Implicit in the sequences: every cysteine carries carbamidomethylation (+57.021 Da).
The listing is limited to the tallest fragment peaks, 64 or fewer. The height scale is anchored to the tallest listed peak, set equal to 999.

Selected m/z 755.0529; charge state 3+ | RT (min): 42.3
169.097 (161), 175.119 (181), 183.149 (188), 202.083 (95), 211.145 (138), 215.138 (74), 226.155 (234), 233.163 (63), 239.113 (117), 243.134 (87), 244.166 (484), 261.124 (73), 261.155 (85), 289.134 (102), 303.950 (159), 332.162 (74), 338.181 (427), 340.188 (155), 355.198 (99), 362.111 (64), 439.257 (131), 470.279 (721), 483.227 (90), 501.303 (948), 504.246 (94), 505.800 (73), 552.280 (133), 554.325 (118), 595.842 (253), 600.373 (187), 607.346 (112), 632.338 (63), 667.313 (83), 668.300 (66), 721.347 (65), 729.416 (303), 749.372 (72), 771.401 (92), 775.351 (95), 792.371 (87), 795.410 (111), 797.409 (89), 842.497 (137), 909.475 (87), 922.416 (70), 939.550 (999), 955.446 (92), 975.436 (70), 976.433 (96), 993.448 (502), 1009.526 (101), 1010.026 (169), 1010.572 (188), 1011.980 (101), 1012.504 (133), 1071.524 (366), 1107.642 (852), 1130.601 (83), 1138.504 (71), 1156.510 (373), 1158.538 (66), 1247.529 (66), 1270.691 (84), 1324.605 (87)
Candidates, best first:
#1 SNCKPSTFAYPAPLEVPKEK (99%)
Mods: only the fixed ones
Molecular formula: C102H159N25O31S
Theoretical neutral mass: 2262.1355 Da
Precursor mass error: +0.6 ppm
Bond coverage: 12 of 19
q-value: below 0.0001
Order taken from the database: S1-N2, K4-T7, P17-K20
Peak annotations: 501.303 [y4]; 600.373 [y5 +V]; 729.416 [y6 +E]; 842.497 [y7 +L]; 939.550 [y8 +P]; 470.279 [y8^2]; 505.800 [y9^2 +A]; 1107.642 [y10 +P]; 554.325 [y10^2]; 1270.691 [y11 +Y]; 202.083 [b2 +SN]; 362.111 [b3 +C]; 775.351 [b7]; 922.416 [b8 +F]; 993.448 [b9 +A]; 1156.510 [b10 +Y]; 1324.605 [b12 +PA]; 975.436 [b9-H2O]; 976.433 [b9-NH3]; 1138.504 [b10-H2O]; 749.372 [precursor-NH3^3]; 169.097 [int(PA)]; 183.149 [int(PL-CO)]; 211.145 [int(PL)]; 215.138 [int(LE-CO)]; 226.155 [int(KP)]; 243.134 [int(LE)]; 261.124 [int(YP)]; 289.134 [int(CK)]; 332.162 [int(AYP)]; 340.188 [int(PLE)]; 355.198 [int(PKE)]; 439.257 [int(PLEV)]; 483.227 [int(TFAY)]; 504.246 [int(PSTFA)]; 607.346 [int(PAPLEV)]; 667.313 [int(PSTFAY)]

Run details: The sample material stems from Mus musculus. The digesting enzyme was trypsin. Instrument = Q Exactive HF; fragmentation = HCD.